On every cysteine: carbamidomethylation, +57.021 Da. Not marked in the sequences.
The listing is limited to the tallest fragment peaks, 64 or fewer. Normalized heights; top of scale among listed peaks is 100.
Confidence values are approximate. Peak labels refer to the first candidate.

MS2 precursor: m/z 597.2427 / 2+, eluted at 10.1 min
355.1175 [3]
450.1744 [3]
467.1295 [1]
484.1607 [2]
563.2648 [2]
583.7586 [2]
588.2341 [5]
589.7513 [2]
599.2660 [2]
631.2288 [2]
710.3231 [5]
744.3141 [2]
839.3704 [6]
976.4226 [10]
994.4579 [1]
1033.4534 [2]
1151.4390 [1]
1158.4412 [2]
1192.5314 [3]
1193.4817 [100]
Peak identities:
355.1175  b3
450.1744  y3
484.1607  b4
563.2648  y4
588.2341  precursor-H2O 2+
631.2288  b5
710.3231  y5
744.3141  b6
839.3704  y6
976.4226  y7
1033.4534  y8
1193.4817  precursor
Putative peptide: CGHEFLCDR
Certainty: 99%
Formula: C48H72N16O16S2
Error: -3.8 ppm
Matched intensity: 91%
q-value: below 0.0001
Order not fixed by the main ion series: C7-R9

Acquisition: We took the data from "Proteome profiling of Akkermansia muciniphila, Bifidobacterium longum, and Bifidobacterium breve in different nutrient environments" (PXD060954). The origin of the sample is Akkermansia muciniphila ATCC BAA-835. Experimental condition: strain: ATCC BAA-835; treatment: monoculture; medium: BHI base medium; material: cell pellet; time: 24 h. Proteolysis: trypsin. Mass spectrometer: timsTOF Pro.